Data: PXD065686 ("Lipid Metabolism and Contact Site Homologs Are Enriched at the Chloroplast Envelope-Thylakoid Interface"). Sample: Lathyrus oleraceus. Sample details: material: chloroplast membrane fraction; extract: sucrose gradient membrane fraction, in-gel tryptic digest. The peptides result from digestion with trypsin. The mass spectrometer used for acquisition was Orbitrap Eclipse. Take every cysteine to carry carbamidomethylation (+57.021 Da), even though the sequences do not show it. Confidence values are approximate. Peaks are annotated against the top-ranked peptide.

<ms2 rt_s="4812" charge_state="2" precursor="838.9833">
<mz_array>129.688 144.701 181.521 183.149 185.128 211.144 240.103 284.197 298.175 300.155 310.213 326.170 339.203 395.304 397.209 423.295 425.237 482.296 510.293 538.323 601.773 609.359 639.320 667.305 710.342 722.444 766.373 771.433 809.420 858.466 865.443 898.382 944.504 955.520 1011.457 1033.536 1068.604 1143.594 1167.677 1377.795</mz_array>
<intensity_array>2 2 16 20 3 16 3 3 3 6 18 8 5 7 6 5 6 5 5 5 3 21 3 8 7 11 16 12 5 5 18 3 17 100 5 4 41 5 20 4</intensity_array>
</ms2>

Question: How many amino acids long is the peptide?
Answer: The peptide is 16 residues long.

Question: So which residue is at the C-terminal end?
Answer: K, that is, lysine.

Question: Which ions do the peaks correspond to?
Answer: 771.43 -> y7; 858.47 -> y8 +S; 955.52 -> y9 +P; 1068.60 -> y10 +L; 1167.68 -> y11 +V; 185.13 -> b2 +AL; 300.16 -> b3 +D; 397.21 -> b4 +P; 510.29 -> b5 +I; 609.36 -> b6 +V; 722.44 -> b7 +L; 482.30 -> a5; 183.15 -> int. PI-CO; 211.14 -> int. PI; 298.18 -> int. LPS; 310.21 -> int. PIV; 326.17 -> int. LDP; 423.30 -> int. PIVL; 425.24 -> int. DPIV

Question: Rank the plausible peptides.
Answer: ALDPIVLPSPNSQVVK
Match confidence: 99%